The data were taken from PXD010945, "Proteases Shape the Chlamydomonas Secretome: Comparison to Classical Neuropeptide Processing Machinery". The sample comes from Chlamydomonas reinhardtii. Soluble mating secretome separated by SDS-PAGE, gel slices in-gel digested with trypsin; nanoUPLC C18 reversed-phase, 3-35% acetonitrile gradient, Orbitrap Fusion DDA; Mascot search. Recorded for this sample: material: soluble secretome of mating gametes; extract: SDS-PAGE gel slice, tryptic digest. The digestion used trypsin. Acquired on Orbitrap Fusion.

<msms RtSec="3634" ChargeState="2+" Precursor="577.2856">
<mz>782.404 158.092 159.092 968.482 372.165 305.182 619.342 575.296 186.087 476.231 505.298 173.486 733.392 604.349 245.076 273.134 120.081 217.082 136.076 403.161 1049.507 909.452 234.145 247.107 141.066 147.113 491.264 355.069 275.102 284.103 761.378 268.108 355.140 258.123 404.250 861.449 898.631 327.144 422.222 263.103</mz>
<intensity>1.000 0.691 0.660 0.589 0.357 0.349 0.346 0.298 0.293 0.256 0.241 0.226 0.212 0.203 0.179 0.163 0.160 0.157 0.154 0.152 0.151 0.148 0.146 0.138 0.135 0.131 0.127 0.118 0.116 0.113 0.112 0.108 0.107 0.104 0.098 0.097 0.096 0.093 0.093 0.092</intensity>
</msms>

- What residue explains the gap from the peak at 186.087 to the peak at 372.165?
  The gap equals 186.078 and corresponds to tryptophan (W), which has a residue mass of 186.079.

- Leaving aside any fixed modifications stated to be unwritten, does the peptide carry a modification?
  None.

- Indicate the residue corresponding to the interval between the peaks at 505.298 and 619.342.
  The distance between the peaks is 114.044, which fits the residue mass of asparagine (N), 114.043.

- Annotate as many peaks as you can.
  {"147.113": "y1 +K", "234.145": "y2 +S", "305.182": "y3 +A", "404.250": "y4 +V", "505.298": "y5 +T", "619.342": "y6 +N", "782.404": "y7 +Y", "968.482": "y8 +W", "186.087": "b2 +NA", "372.165": "b3 +W", "476.231": "y8-NH3²⁺", "355.140": "b3-NH3", "158.092": "a2", "258.123": "int AW", "136.076": "imm Y", "159.092": "imm W"}

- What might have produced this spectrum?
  {"NAWYNTVASK": "high"}

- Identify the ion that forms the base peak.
  Assignment for m/z 782.404: y7, i.e. the last 7 residues (YNTVASK), charge 1+.

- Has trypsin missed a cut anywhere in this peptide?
  Missed sites: 0.

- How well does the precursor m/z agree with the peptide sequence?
  m/z (calc) = 577.2855; error = +0.2 ppm.